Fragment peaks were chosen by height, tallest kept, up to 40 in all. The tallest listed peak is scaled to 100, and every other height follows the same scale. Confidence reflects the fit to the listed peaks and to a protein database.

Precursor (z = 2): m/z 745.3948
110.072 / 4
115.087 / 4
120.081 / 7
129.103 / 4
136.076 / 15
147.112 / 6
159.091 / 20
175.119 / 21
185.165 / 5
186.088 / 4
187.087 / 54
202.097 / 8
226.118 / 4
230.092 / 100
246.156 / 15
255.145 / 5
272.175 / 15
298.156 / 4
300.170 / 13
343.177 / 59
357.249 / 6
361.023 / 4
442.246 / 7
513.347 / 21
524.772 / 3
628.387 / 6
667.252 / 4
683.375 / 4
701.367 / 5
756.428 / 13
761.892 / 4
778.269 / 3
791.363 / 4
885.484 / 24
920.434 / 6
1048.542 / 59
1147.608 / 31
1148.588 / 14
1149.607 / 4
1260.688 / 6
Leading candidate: [Carbamyl]-WLVYEQDRPLK, 0.99
PTMs: carbamylation on the N-terminus; Chemical formula: C69H104N18O19; Theoretical neutral mass: 1488.7725 Da; Precursor error: +1.7 ppm; Intensity explained: 65%; Bonds covered: 9 of 10; Protein: Phosphatidylethanolamine-binding protein 1 (PEBP1, P30086); Position in protein: 122-132; Species: Homo sapiens; Neutral mass: 1488.775 Da; Order taken from the database: P9-L10
Assigned peaks:
mz,ion
129.103,y1-H2O
136.076,Imm-Y
147.112,y1
159.091,Imm-W
202.097,a1
230.092,b1
343.177,b2
357.249,y3
442.246,b3
513.347,y4
524.772,y8++
628.387,y5
756.428,y6
885.484,y7
1048.542,y8
1147.608,y9
1260.688,y10

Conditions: The analysed material came from Homo sapiens. Sample conditions: material: lung tissue; clinical group: lung squamous cell carcinoma tumor; method: label-free LC-MS/MS, Q Exactive, basic reversed-phase fractionation; fraction: bRPLC fraction 09. Fragmentation by HCD.